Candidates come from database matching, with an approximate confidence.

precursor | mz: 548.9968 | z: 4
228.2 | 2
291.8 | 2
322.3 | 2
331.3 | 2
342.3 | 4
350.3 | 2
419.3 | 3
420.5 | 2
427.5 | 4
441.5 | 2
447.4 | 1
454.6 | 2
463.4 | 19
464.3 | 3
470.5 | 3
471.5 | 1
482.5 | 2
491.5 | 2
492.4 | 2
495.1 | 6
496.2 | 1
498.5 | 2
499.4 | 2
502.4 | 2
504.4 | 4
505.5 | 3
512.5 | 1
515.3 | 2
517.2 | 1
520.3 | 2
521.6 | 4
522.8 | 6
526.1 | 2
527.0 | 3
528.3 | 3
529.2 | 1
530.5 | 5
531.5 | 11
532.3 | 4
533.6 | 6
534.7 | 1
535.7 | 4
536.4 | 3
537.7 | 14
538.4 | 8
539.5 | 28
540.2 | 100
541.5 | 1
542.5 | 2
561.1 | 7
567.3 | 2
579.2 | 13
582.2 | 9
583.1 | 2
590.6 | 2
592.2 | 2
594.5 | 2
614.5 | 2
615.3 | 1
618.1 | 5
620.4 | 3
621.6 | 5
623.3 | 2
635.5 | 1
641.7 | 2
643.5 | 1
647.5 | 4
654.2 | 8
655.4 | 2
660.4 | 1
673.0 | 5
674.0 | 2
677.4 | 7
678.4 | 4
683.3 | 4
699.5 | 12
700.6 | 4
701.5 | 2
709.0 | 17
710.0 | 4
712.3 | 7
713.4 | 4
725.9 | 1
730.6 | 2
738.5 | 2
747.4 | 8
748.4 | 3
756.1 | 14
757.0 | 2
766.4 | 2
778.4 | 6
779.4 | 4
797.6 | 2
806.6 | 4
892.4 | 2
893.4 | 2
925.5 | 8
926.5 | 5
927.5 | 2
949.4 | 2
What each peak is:
495.1 y3 +C(cam)C(cam)R
582.2 y4 +S
683.3 y5 +T
699.5 b13^2
756.1 b14^2 +L
654.2 y17-H2O^3
496.2 y3 iso1
583.1 y4 iso1
Peptide candidates:
1. SQGKENTHISAEDLTSC(cam)C(cam)R: almost certain, 99%
Modified residues: carbamidomethylation on C17 and carbamidomethylation on C18 | Formula: C85H141N29O35S2 | Calculated mass: 2191.9586 Da | Intensity explained: 11% | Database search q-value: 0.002 | Precursor neutral mass: 2191.958 Da | Order taken from the database: S1-D13, C17-R19

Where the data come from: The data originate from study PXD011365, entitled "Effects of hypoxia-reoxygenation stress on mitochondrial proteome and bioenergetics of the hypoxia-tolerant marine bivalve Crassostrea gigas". Sample species: Magallana gigas. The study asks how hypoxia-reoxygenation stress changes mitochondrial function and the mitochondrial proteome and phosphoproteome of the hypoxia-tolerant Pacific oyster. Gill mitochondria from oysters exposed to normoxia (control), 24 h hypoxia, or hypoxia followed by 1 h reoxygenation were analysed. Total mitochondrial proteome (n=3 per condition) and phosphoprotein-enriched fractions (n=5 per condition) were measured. Sample conditions: material: gill mitochondria; extract: phosphoprotein-enriched mitochondrial proteins. Digestion of the proteins employed trypsin. Low-resolution MS/MS; allow 0.5 m/z on fragment masses.